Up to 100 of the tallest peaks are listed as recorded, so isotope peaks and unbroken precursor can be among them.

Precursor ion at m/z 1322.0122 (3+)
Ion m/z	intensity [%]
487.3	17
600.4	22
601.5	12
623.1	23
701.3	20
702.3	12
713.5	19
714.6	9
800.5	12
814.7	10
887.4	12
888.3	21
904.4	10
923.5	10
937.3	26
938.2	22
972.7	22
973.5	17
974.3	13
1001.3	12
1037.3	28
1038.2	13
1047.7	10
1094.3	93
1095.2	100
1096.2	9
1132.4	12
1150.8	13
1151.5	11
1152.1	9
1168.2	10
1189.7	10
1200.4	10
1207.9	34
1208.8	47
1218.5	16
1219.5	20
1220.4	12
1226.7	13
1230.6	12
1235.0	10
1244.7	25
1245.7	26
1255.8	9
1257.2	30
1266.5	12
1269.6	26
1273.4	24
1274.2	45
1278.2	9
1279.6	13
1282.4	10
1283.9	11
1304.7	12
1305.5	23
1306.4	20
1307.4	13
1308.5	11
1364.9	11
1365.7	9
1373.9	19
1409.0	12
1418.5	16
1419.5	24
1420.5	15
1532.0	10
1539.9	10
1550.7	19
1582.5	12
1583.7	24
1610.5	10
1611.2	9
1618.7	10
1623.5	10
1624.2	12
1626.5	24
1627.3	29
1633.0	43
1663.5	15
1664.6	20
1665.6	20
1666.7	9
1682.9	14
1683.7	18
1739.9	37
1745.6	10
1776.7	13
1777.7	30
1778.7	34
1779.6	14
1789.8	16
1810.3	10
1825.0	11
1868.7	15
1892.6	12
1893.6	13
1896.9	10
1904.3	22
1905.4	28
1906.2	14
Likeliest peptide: (tmt)-SAVLISSK(tmt)PGC(nem)FVAGADINMLSSC(nem)TTPQ(deam)EATR
Posterior probability: 0.70
Next best: (tmt)-SAVLISSK(tmt)PGC(nem)FVAGADINMLSSC(nem)TTPQEATR picked at isotope +1 [0.15]
Protein: Trifunctional enzyme subunit alpha, mitochondrial (Hadha, Q8BMS1)
Measured neutral mass: 3963.015 Da
Explained peaks, assuming the first: b3 at 487.3, b6 at 800.5, b7 at 887.4, y8 at 904.4, b17++ at 1094.3, y9 at 1132.4, b18++ at 1150.8, b19++ at 1207.9, y10 at 1219.5, y10 M+1 at 1220.4, b8-H2O at 1226.7, b8 at 1244.7, b20++ at 1273.4, y22++ at 1283.9, y11 at 1306.4, y11 M+1 at 1307.4, y12 at 1419.5, y12 M+1 at 1420.5, y13 at 1550.7, y14 at 1664.6, y14 M+1 at 1665.6, y28++ at 1682.9, y15 at 1777.7, y15 M+1 at 1778.7, y16 at 1892.6, y16 M+1 at 1893.6

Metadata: The specimen is from Mus musculus. The proteins were cleaved with trypsin. The spectra come from LTQ Orbitrap Velos, and fragmentation was by CID. Fragment masses are of low resolution, good to about 0.5 m/z.